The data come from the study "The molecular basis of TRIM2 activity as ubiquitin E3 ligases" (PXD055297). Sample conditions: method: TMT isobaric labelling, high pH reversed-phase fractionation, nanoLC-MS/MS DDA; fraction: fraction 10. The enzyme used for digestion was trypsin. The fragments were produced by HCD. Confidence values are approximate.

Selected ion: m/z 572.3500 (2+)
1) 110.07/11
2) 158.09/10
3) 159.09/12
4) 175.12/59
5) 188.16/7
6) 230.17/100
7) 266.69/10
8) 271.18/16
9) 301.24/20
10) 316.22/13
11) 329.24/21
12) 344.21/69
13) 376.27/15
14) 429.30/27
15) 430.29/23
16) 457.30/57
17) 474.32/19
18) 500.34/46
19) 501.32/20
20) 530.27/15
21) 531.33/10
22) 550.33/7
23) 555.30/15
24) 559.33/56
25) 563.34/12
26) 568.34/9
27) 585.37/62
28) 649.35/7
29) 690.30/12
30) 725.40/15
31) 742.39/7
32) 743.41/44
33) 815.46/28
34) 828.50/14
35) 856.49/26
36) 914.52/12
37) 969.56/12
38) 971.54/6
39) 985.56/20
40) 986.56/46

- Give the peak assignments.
  y1 = 175.12 | y5 = 585.37 | y7 = 815.46 | b1 = 329.24 | b2 = 430.29 | b3 = 559.33 | b5 = 743.41 | b6 = 856.49 | y1-NH3 = 158.09 | y2-NH3 = 271.18 | y5-NH3 = 568.34 | b5-H2O = 725.40 | a1 = 301.24 | a3 = 531.33 | a6 = 828.50 | precursor-H2O++ = 563.34 | whole tag = 230.17

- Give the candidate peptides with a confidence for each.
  {"(tmt)-VTEPSILR": "near certain, 98%"}

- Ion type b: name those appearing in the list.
  b1, b2, b3, b5 and b6.